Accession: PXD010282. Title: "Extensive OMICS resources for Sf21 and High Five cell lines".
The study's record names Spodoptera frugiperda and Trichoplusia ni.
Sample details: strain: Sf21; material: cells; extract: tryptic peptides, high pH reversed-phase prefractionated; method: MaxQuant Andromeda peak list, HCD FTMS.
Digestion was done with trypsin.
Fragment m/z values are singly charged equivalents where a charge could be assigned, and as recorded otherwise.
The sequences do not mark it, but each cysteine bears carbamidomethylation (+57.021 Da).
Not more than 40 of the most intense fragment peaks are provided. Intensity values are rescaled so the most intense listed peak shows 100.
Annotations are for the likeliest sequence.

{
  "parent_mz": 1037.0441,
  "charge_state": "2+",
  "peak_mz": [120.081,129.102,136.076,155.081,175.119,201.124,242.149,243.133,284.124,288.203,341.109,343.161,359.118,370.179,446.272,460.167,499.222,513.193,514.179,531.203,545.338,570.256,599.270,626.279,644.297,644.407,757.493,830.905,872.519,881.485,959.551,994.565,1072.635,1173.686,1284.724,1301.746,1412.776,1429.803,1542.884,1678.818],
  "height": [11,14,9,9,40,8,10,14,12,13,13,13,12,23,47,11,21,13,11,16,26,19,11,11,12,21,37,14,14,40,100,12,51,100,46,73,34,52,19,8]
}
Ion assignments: 175.119 [y1 +R], 288.203 [y2 +L], 446.272 [y4 +SA], 545.338 [y5 +V], 644.407 [y6 +V], 757.493 [y7 +I], 872.519 [y8 +D], 959.551 [y9 +S], 1072.635 [y10 +I], 1173.686 [y11 +T], 1301.746 [y12 +Q], 1429.803 [y13 +Q], 1542.884 [y14 +L], 531.203 [b5], 1284.724 [y12-17], 1412.776 [y13-17], 155.081 [b2-18], 284.124 [b3-18], 513.193 [b5-18], 514.179 [b5-17], 626.279 [b6-18], 201.124 [int(IS)], 242.149 [int(LQ)], 341.109 [int(END-18)], 343.161 [int(NDL)], 359.118 [int(END)], 460.167 [int(TEND)]
Call: ATENDLQQTISDIVVSALR
P(correct): 99%
Other contenders: none in contention
Modified residues: none | Chemical formula: C87H149N25O33 | Precursor mass error: -0.6 ppm | Bond coverage: 13 of 18 | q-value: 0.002 | Measured neutral mass: 2072.074 Da | Order not fixed by the main ion series: A1-D5, S16-A17